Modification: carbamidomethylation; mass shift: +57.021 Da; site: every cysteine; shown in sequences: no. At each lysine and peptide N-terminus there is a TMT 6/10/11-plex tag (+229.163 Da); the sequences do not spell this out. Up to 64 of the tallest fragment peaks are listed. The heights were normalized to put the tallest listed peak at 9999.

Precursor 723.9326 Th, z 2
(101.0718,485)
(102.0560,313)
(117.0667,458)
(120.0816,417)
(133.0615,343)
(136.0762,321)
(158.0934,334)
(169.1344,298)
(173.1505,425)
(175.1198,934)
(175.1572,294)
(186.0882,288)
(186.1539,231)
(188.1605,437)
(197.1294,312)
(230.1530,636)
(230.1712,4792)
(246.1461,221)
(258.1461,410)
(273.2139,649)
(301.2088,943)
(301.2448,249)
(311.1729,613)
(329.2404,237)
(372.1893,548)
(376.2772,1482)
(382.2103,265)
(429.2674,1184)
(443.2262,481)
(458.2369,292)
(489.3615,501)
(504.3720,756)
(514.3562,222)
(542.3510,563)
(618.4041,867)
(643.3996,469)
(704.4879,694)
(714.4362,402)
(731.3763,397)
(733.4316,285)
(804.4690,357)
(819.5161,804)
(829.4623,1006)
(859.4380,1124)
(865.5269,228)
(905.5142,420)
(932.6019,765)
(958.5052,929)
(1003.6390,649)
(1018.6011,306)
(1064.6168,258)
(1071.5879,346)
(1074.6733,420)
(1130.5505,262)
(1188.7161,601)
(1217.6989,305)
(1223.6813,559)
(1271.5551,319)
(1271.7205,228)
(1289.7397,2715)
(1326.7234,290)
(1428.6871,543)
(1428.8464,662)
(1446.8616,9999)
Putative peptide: AQLTADEIK - 99%
PTMs: only the fixed ones; Theoretical neutral mass: 1445.8495 Da; Mass error: +0.8 ppm; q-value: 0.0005; Order not shown by the fragments: none
Ions assigned: 101.0718 is imm Q | 102.0560 is imm E | 230.1712 is intact tag | 273.2139 is a1 | 301.2088 is b1 | 376.2772 is y1 | 429.2674 is b2 | 489.3615 is y2 | 514.3562 is a3 | 542.3510 is b3 | 618.4041 is y3 | 643.3996 is b4 | 714.4362 is b5 | 733.4316 is y4 | 804.4690 is y5 | 829.4623 is b6 | 905.5142 is y6 | 958.5052 is b7 | 1018.6011 is y7 | 1071.5879 is b8 | 1446.8616 is p

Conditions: The sample was obtained from Cupriavidus necator H16. Experimental condition: strain: H16; material: cells. The peptides come from proteins digested with trypsin. Spectra from Q Exactive. The software merged each recognised isotope cluster into one peak at charge 1.